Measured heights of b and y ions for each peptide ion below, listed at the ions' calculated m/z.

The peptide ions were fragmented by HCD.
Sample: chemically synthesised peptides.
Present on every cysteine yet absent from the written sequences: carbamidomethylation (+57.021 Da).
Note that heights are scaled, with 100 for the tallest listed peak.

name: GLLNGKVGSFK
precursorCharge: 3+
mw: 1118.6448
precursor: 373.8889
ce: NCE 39
mz: [147.113,171.113,294.181,333.203,361.713,381.213,418.735,438.235,537.303,665.398,722.420,836.462]
rel_int: [78,28,46,5,11,32,10,100,98,14,46,20]
annotation: ["y1","b2","y2","y6++","y7++","y3","y8++","y4","y5","y6","y7","y8"]

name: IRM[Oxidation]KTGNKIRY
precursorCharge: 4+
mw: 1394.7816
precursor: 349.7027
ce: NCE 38
mz: [182.081,270.192,338.182,347.206,375.716,417.228,426.240,451.266,545.323,579.361,693.404,703.392,750.426,851.473]
rel_int: [7,39,89,8,8,6,8,100,5,24,9,4,14,8]
annotation: ["y1","b2","y2","y5++","y6++","b3","y7++","y3","b4","y4","y5","b6","y6","y7"]

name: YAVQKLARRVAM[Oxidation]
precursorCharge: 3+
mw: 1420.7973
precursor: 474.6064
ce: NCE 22
mz: [166.053,235.108,237.090,334.176,360.203,416.745,462.235,480.792,544.821,594.356,628.883,629.874]
rel_int: [2,36,1,3,1,4,1,8,33,100,1,46]
annotation: ["y1","b2","y2","b3","y6++","y7++","b4","y8++","y9++","y10++","b11++","y11++"]